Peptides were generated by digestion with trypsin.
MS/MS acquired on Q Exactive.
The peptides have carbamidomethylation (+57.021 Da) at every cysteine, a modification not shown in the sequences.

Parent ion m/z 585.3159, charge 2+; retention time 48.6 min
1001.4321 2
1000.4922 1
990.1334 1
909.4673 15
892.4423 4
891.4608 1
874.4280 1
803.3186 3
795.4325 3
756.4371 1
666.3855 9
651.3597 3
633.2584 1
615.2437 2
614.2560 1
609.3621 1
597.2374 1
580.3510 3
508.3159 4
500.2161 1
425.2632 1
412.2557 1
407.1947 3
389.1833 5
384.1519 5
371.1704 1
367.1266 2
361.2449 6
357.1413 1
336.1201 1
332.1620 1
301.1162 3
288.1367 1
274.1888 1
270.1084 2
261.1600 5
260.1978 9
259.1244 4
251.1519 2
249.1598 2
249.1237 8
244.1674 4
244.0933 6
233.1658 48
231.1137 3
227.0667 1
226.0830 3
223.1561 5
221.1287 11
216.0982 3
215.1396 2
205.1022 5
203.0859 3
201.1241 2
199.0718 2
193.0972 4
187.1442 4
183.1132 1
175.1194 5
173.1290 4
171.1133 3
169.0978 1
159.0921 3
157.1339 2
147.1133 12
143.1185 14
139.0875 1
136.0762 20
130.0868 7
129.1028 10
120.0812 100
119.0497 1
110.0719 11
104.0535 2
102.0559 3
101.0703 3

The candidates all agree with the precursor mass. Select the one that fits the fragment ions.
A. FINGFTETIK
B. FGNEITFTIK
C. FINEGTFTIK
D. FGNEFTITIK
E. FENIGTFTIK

Which one? C, FINEGTFTIK.

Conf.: 99%
Interpreted peaks: immonium E 102.0559, immonium F 120.0812, y1-H2O 129.1028, y1-NH3 130.0868, y1 147.1133, int TI-CO 187.1442, int TI 215.1396, int NE-CO 216.0982, int TF-CO 221.1287, int NE-H2O 226.0830, int TF-H2O 231.1137, a2 233.1658, int NE 244.0933, int TF 249.1237, y2 260.1978, b2 261.1600, int NEG 301.1162, y3 361.2449, int GTFT 407.1947, y4 508.3159, y5 609.3621, y6 666.3855, y7 795.4325, y8-H2O 891.4608, y8-NH3 892.4423, y8 909.4673